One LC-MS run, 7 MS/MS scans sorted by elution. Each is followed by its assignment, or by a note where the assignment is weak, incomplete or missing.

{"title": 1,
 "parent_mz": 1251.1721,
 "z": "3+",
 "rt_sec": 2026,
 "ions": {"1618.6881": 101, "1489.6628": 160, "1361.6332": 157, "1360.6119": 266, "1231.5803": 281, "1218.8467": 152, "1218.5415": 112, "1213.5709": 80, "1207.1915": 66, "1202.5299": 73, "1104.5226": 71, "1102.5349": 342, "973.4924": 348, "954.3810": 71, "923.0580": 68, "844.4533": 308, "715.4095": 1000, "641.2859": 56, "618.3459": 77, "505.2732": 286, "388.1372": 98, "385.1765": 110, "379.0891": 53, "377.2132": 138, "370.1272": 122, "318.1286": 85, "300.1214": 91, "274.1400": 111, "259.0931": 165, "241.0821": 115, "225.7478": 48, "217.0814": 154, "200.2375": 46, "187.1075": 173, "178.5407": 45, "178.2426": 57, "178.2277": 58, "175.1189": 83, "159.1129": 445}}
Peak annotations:
175.1189	y1
377.2132	y3
505.2732	y5
715.4095	y7
844.4533	y8
973.4924	y9
1102.5349	y10
1231.5803	y11
1360.6119	y12
1489.6628	y13
187.1075	b2
274.1400	b3
1213.5709	y11-18
159.1129	a2
217.0814	int(SE)
241.0821	int(EE-18)
259.0931	int(EE)
318.1286	int(SET)
370.1272	int(EEE-18)
388.1372	int(EEE)
Suggested sequence: SVSETSEDKKDEES(ph)DEEEEEEEEEEPLGATTR [35%]; SVSETS(ph)EDKKDEESDEEEEEEEEEEPLGATTR [30%]; SVSET(ph)SEDKKDEESDEEEEEEEEEEPLGATTR [15%]
The doubt is over which residue is modified.
Taxon: Mus musculus

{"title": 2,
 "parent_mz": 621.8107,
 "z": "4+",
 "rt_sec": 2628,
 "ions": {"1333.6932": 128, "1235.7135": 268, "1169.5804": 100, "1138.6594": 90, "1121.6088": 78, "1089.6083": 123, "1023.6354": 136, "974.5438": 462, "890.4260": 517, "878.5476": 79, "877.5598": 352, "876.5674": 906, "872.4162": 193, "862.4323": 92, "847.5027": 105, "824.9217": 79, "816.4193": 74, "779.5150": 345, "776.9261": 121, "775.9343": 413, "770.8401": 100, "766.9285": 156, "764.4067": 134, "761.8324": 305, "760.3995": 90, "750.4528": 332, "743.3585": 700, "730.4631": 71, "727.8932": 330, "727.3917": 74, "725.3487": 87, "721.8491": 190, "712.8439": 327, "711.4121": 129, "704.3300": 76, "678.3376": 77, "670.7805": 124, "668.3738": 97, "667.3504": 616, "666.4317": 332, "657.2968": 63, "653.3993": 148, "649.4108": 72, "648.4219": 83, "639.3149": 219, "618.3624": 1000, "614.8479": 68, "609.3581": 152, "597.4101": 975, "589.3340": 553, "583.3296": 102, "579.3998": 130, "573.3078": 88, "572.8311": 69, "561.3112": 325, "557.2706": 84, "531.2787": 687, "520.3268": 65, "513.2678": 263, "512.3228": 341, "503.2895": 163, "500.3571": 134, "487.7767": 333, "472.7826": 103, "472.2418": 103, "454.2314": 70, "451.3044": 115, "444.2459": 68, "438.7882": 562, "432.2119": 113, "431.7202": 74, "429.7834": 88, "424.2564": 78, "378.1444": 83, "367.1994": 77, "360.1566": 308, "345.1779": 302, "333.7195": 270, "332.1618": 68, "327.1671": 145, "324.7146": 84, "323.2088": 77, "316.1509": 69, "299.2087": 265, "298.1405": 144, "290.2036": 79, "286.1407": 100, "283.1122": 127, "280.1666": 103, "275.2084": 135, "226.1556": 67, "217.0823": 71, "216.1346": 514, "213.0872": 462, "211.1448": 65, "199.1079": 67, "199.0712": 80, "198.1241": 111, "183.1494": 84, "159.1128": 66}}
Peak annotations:
653.3993	y6
750.4528	y7
847.5027	y8
424.2564	y8^2
472.7826	y9^2
670.7805	b11^2
770.8401	b13^2
557.2706	b10-98^2
678.3376	b12-98^2
721.8491	b13-98^2
761.8324	b13-18^2
Suggested sequence: T(ph)GIRTDSREDEISPPPPNPVVK [35%]; TGIRTDS(ph)REDEISPPPPNPVVK [30%]; TGIRT(ph)DSREDEISPPPPNPVVK [25%]
The doubt is over which residue is modified.
Taxon: Mus musculus

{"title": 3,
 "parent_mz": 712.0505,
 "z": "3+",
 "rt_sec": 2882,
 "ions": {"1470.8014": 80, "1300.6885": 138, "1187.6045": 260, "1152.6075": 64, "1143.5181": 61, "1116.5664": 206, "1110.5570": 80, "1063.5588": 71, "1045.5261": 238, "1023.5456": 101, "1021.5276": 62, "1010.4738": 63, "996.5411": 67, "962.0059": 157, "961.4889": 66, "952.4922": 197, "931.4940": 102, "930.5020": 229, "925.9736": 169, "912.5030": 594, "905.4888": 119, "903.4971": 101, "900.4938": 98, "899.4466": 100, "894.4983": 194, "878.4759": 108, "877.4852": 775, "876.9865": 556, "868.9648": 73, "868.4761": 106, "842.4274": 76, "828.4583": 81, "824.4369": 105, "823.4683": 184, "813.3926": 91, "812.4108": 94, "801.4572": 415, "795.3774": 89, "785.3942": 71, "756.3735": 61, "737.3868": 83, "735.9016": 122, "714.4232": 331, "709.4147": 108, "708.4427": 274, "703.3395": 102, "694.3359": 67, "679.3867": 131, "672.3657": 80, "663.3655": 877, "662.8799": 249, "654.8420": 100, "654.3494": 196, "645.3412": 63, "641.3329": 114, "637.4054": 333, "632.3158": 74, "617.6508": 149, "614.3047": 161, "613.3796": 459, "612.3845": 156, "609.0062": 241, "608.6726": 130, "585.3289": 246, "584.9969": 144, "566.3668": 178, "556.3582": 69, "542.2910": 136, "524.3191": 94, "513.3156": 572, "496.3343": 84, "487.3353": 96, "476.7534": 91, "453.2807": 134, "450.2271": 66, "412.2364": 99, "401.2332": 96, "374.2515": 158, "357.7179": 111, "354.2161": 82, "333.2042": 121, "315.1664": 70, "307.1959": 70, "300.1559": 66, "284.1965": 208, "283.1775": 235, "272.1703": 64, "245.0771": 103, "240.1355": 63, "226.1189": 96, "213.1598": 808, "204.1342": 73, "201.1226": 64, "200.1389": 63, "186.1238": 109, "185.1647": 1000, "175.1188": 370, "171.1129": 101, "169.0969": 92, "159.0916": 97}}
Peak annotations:
175.1188	y1
374.2515	y3
487.3353	y4
812.4108	y7
899.4466	y8
450.2271	y8^2
1143.5181	y10
756.3735	y14^2
925.9736	y18^2
617.6508	y18^3
961.4889	y19^2
641.3329	y19^3
213.1598	b2
284.1965	b3
566.3668	b6
556.3582	y5-98
613.3796	y6-98
694.3359	y6-17
307.1959	y6-98^2
714.4232	y7-98
795.3774	y7-17
357.7179	y7-98^2
801.4572	y8-98
401.2332	y8-98^2
930.5020	y9-98
1010.4738	y9-18
1045.5261	y10-98
1116.5664	y11-98
1187.6045	y12-98
1300.6885	y13-98
1470.8014	y15-98
735.9016	y15-98^2
828.4583	y17-98^2
876.9865	y18-98^2
912.5030	y19-98^2
952.4922	y19-18^2
185.1647	a2
679.3867	precursor-98^3
169.0969	int(AP)
171.1129	int(VA)
186.1238	int(GK)
200.1389	int(AK)
226.1189	int(APG)
245.0771	int(DE)
283.1775	int(PGK)
354.2161	int(APGK)
453.2807	int(PGKGI)
877.4852	y18-98^2+i
Suggested sequence: IVAPGKGILAADESTGS(ph)IAKR [99%]
Mass error: +4.8 ppm
Stretches of unproven order: I1-V2, P4-K6, I8-A11, D12-E13, T15-S17, A19-K20

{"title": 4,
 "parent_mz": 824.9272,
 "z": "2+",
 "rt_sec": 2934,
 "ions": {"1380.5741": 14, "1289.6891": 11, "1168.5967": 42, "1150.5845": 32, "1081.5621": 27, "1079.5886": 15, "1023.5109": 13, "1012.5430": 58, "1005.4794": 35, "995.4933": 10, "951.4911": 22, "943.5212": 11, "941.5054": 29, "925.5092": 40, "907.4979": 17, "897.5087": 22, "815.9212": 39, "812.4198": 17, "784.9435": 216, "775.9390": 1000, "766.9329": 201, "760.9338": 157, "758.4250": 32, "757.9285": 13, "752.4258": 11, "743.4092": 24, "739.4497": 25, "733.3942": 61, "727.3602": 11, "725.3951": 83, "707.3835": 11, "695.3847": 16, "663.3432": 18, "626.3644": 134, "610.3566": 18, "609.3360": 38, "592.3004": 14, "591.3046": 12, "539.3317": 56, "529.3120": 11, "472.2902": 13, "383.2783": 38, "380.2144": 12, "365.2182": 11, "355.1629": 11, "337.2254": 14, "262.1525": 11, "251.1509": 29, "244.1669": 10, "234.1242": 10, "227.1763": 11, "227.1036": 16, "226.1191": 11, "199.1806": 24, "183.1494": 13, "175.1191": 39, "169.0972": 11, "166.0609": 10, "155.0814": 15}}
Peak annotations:
175.1191	y1
262.1525	y2
472.2902	y4
529.3120	y5
626.3644	y6
739.4497	y7
941.5054	y9
1012.5430	y10
227.1763	b2
383.2783	b3
609.3360	y6-17
1081.5621	y11-98
1168.5967	y12-98
539.3317	b5-98
725.3951	b7-98
925.5092	b9-98
1005.4794	b9-18
1079.5886	b11-98
199.1806	a2
775.9390	precursor-98^2
815.9212	precursor-18^2
155.0814	int(PG)
365.2182	int(LPGP)
Suggested sequence: LLRSS(ph)ADSLPGPISR [80%]; LLRS(ph)SADSLPGPISR [20%]
The doubt is over which residue is modified.
Taxon: Mus musculus

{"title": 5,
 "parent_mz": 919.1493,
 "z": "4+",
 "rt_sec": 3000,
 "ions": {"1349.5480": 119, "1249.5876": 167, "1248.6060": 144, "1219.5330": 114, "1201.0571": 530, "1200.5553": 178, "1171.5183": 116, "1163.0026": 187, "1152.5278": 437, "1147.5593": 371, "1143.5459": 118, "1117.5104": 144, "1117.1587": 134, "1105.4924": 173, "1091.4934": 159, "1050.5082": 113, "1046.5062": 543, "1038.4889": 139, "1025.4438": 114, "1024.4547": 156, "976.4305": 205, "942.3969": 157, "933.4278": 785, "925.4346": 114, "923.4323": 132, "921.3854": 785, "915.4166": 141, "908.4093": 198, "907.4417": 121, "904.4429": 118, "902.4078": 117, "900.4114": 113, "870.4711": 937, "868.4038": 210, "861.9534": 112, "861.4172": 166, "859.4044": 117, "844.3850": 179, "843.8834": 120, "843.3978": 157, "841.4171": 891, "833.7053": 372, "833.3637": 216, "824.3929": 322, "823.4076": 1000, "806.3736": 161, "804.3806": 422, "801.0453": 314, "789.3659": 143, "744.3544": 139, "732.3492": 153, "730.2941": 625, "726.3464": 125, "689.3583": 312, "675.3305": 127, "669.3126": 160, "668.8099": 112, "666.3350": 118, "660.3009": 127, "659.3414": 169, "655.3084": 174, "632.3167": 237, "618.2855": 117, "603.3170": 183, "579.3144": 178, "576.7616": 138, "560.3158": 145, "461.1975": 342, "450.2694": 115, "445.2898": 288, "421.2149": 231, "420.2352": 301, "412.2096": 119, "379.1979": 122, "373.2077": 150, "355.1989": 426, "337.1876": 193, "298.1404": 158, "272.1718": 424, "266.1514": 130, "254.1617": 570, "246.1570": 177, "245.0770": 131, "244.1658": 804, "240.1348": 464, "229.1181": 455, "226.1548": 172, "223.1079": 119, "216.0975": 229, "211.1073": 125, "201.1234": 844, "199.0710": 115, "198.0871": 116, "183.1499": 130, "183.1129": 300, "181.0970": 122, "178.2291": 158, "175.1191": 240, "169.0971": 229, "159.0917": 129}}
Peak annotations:
244.1658	y2
373.2077	y3
603.3170	y5
732.3492	y6
861.4172	y7
976.4305	y8
1105.4924	y9
1349.5480	y11
1171.5183	y20^2
229.1181	b2
1163.0026	b20^2
226.1548	y2-18
355.1989	y3-18
843.3978	y7-18
844.3850	y7-17
211.1073	b2-18
904.4429	b8-98
666.3350	b12-98^2
1025.4438	b18-17^2
201.1234	a2
Suggested sequence: EVVS(ph)YSKETQTPLATHQSEEDEEDEEMVEPK [35%]; EVVSYSKETQT(ph)PLATHQSEEDEEDEEMVEPK [20%]; EVVSYS(ph)KETQTPLATHQSEEDEEDEEMVEPK [15%]; EVVSYSKET(ph)QTPLATHQSEEDEEDEEMVEPK [10%]
The doubt is over which residue is modified.

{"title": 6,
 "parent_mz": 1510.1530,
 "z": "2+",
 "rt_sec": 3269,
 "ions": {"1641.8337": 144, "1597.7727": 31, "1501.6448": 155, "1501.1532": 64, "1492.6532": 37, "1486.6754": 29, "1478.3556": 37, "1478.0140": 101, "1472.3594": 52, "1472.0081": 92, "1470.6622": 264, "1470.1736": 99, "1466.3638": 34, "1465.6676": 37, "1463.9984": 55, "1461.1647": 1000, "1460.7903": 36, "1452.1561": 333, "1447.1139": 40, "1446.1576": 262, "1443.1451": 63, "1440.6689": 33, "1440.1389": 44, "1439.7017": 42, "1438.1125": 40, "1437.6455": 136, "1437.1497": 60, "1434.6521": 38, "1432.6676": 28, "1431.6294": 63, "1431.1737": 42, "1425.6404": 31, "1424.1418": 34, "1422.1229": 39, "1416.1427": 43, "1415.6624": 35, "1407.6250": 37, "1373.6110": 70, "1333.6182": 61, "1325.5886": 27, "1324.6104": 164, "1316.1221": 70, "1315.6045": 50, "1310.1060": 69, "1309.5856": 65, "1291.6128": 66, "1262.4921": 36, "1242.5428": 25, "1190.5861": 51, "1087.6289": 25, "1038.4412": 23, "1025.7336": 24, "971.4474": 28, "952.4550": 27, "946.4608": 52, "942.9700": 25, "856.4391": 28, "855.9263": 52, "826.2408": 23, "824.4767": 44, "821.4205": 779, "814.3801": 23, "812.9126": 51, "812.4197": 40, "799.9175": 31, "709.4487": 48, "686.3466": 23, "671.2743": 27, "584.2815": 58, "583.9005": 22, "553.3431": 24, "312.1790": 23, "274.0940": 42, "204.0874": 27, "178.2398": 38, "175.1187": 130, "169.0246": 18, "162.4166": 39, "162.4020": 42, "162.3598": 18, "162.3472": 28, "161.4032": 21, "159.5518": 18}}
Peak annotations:
175.1187	y1
312.1790	y2
686.3466	y5
946.4608	y7
1190.5861	y9
1291.6128	y10
1641.8337	y13
1373.6110	y25^2
855.9263	y14-98^2
942.9700	y16-98^2
1324.6104	y25-98^2
1422.1229	y26-18^2
1425.6404	y27-98^2
671.2743	b8-18
1461.1647	precursor-98^2
1501.1532	precursor-18^2
1501.6448	precursor-17^2
Suggested sequence: ASDSGPSSSSSSSSS(ph)PPRTPFPYITC(cam)HR [85%]
Mass error: +3.3 ppm
Taxon: Mus musculus
Stretches of unproven order: A1-D3, S4-S15, P16-R18, P20-F21, P22-Y23, I24-C26

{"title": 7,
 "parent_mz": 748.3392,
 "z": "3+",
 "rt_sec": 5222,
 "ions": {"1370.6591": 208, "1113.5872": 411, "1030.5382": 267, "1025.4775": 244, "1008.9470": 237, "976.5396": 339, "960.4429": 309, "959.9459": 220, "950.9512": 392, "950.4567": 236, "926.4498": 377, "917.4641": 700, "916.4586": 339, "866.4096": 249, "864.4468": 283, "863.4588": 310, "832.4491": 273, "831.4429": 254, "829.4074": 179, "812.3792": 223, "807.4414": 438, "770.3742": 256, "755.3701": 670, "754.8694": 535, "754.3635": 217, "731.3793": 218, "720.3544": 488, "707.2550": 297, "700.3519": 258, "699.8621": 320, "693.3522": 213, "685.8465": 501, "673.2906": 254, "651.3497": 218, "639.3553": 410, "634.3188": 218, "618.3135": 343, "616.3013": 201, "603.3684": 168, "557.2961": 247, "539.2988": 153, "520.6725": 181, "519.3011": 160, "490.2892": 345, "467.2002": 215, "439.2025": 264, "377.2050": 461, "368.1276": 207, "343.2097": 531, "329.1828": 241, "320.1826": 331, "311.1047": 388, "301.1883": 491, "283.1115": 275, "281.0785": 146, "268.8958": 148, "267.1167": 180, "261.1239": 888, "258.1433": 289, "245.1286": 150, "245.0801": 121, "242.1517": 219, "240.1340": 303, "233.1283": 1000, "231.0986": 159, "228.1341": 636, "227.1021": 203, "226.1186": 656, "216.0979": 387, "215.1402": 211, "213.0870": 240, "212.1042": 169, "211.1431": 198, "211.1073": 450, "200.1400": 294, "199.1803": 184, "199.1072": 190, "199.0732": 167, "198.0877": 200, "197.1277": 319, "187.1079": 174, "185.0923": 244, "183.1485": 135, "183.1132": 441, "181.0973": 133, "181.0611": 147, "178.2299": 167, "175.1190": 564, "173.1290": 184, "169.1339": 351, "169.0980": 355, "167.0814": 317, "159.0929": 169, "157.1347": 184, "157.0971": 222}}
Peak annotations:
377.2050	y3
490.2892	y4
603.3684	y5
863.4588	y7
976.5396	y8
1113.5872	y9
557.2961	y9^2
1370.6591	y11
685.8465	y11^2
228.1341	b2
258.1433	y2-18
720.3544	y12-98^2
829.4074	y14-98^2
211.1073	b2-17
200.1400	a2
Suggested sequence: INPYMSS(ph)PC(cam)HIEMILTEK [95%]
Mass error: +3.8 ppm
Stretches of unproven order: I1-N2, P3-S7, P8-C9, E12-M13, T16-K18

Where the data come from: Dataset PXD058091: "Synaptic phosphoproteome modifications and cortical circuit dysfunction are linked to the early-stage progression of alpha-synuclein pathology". Sampled organism(s): Mus musculus. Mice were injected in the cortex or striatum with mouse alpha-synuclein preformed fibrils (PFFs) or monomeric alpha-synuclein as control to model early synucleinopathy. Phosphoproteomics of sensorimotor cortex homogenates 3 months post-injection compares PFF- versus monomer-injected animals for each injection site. Sample details: strain: C57; material: sensorimotor cortex homogenate; treatment: monomeric alpha-synuclein (control); time: 3 months post-injection; extract: phosphopeptide enrichment (PolyMAC). For digestion, trypsin was used. The fragmentation method was HCD, and the measurements were made on Orbitrap Fusion Lumos.